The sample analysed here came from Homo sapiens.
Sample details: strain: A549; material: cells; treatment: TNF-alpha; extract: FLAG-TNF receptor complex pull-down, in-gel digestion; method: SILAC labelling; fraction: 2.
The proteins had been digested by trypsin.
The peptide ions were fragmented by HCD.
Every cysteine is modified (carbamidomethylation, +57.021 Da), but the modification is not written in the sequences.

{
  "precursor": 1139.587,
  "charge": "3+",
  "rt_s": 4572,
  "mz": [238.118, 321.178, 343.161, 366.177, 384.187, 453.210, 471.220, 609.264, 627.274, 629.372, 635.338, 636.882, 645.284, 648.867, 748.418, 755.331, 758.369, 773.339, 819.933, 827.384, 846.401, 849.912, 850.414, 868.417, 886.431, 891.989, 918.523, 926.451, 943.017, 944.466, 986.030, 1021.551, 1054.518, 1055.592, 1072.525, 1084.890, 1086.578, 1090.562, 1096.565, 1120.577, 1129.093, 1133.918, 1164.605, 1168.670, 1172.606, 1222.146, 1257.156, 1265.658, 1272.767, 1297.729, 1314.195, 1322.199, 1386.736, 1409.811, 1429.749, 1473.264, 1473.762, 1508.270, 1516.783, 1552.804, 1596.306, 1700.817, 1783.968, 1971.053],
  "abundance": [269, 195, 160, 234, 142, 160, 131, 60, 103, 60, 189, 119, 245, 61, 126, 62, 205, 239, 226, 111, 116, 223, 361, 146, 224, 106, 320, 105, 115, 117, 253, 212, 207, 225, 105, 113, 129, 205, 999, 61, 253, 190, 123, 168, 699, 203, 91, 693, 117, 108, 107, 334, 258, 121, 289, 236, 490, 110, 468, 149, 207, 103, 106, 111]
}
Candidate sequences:
#1 GAPSASSSQLSVSSQASTGSTQLQLHGLLSNISSK via the M+1 peak - very likely, 90%
Chemical formula: C141H239N43O55 | Calculated mass: 3414.7227 Da | Share of listed intensity explained: 70% | Backbone bonds with an ion: 21 of 34 | Species: Homo sapiens | Residues the ladder does not order: G1-A2, P3-A5, S14-Q15, S17-T18, G19-Q22, G27-L28, S30-I32, S33-K35
Annotation: {"y3": 321.178, "y6": 635.338, "y7": 748.418, "y9": 918.523, "y10": 1055.592, "y11": 1168.670, "y12^2+": 648.867, "y13": 1409.811, "y17^2+": 891.989, "y19": 1971.053, "y19^2+": 986.030, "y20^2+": 1021.551, "y22^2+": 1129.093, "y23^2+": 1172.606, "y24^2+": 1222.146, "y25^2+": 1265.658, "y26^2+": 1322.199, "y28^2+": 1429.749, "y29^2+": 1473.264, "y30^2+": 1516.783, "y33^3+": 1096.565, "b5": 384.187, "b6": 471.220, "b8": 645.284, "b9": 773.339, "b10": 886.431, "b12": 1072.525, "y22-17^2+": 1120.577, "y25-17^2+": 1257.156, "y30-17^2+": 1508.270, "b5-18": 366.177, "b6-18": 453.210, "b8-18": 627.274, "b9-18": 755.331, "b10-18": 868.417, "b12-18": 1054.518, "int. PSAS": 343.161, "y29^2+ M+1": 1473.762}